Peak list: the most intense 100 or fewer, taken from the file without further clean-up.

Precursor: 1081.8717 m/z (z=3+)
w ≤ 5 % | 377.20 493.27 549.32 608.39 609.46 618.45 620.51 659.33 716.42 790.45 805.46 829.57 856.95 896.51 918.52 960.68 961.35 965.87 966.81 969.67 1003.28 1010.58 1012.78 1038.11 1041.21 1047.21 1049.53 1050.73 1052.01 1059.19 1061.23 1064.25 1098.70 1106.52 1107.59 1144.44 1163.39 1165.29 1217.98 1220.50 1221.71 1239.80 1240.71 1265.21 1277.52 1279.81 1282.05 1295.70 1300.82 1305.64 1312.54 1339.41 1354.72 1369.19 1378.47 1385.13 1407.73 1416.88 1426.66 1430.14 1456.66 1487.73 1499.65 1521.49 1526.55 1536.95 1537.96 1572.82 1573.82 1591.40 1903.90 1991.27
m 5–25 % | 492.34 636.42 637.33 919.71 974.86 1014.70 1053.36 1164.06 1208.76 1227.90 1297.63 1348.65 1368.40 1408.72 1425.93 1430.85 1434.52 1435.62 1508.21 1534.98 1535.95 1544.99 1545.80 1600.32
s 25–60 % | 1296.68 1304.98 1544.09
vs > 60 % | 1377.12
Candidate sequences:
1. [TMT6plex]-FDGSPGQMGGGGPLR[Dimethyl]FEGPQGQLGGGC[Carbamidomethyl]PLR 0.85
2. other 0.15
Modified residues: a TMT 6/10/11-plex tag on the N-terminus, dimethylation on R15 and carbamidomethylation on C27; Calculated mass: 3242.5916 Da; Precursor mass error: +0.5 ppm; Share of listed intensity explained: 56%; Cleavages seen: 17 of 29; Protein match: Pre-mRNA cleavage complex 2 protein Pcf11 (PCF11, O94913); Residues: 791-820
Ion assignments: 1377.12 = y_28(2+); 1304.98 = y_26(2+); 1296.68 = y_13; 974.86 = b_17(2+); 492.34 = b_2; 1434.52 = y_29(2+); 1297.63 = y_13 M+1; 1368.40 = y_28-NH3(2+); 636.42 = b_4; 1014.70 = y_10; 1227.90 = y_24(2+); 1408.72 = y_14-NH3; 608.39 = a_4; 1239.80 = y_12; 716.42 = y_7; 1572.82 = y_15; 1220.50 = b_11; 1277.52 = b_12; 1041.21 = y_20(2+); 918.52 = b_7; 493.27 = b_2 M+1; 1407.73 = y_14-H2O; 377.20 = b_1; 1573.82 = y_15 M+1; 1049.53 = b_8; 1003.28 = b_18(2+); 790.45 = b_6; 659.33 = y_6; 1012.78 = y_19(2+); 620.51 = y_12(2+); 829.57 = y_8; 549.32 = b_3; 1240.71 = y_12 M+1

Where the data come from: The specimen is from Homo sapiens. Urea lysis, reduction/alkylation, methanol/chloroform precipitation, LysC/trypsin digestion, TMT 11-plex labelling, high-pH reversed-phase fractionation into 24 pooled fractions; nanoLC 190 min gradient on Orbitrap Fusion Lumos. Recorded for this sample: run type: fraction series; strain: Jurkat; material: cells; health: T-cell acute lymphoblastic leukemia cell line; time: 4 hours; tmt channels: vehicle (DMSO) x3, ALV1 1 µM, ALV2 1 µM; fraction: 21. Digestion enzyme: trypsin. Instrument: Orbitrap Fusion Lumos; fragmentation: CID. Low-resolution MS/MS; allow 0.5 m/z on fragment masses.